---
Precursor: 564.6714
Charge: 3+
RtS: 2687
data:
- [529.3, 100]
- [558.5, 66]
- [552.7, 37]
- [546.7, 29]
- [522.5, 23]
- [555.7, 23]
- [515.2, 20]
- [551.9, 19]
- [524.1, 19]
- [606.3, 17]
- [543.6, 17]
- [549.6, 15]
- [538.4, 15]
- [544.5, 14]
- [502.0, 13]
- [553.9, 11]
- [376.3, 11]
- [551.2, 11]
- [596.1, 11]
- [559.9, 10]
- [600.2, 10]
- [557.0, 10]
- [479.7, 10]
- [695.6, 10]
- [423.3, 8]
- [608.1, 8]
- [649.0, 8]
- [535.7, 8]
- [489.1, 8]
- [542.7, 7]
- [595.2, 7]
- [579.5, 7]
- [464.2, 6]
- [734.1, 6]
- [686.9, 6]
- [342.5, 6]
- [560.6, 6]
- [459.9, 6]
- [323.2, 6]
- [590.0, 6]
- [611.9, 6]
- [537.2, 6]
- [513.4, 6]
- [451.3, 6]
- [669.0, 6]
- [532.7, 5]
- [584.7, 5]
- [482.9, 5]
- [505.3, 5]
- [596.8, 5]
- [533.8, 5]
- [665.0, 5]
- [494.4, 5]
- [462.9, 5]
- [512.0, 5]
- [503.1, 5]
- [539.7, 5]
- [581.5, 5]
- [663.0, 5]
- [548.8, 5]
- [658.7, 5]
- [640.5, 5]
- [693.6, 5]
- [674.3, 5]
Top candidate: (tmt)-GHPQPVIAWTK(tmt)
Match probability: 0.85
Mods: a TMT 6/10/11-plex tag on the N-terminus and a TMT 6/10/11-plex tag on K11; From protein: Peroxidasin homolog (Pxdn, Q3UQ28); Position in protein: 455-465; Species: Mus musculus; Precursor neutral mass: 1690.992 Da; Residues whose order the peaks leave open: G1-Q4, P5-V6, W9-T10
Assigned peaks: 376.3 = y1, 423.3 = b6^2, 479.7 = b7^2, 515.2 = b8^2, 522.5 = y7^2, 558.5 = precursor-H2O^3

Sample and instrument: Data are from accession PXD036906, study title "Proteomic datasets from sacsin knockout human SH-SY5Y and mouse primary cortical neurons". The sample is from Mus musculus. Proteolytic enzyme: trypsin. Tandem mass spectra were obtained by CID. MS2 resolution: low (0.5 m/z tolerance).